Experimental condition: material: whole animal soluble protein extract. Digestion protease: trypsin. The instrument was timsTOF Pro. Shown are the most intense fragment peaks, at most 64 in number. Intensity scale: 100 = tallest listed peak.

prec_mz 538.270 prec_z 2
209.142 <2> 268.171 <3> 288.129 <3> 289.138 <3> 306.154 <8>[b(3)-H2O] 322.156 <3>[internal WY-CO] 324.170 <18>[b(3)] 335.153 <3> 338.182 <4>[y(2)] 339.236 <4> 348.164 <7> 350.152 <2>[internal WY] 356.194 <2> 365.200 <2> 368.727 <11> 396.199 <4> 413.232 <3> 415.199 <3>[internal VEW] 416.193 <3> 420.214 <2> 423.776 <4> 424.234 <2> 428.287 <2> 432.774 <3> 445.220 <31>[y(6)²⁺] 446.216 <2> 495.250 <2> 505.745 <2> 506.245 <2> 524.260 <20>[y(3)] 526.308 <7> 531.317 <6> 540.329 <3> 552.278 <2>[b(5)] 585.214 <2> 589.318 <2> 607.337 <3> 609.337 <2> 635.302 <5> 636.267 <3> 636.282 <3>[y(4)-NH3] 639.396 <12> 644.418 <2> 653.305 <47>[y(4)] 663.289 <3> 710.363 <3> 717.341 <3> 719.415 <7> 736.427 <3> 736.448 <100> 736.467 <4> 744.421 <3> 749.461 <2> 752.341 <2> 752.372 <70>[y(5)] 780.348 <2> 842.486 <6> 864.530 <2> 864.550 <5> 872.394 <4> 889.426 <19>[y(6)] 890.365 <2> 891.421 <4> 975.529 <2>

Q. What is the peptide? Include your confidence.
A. SVHVEWYR
Assignment confidence: 98%

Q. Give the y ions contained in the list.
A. y2, y3, y4, y5 and y6.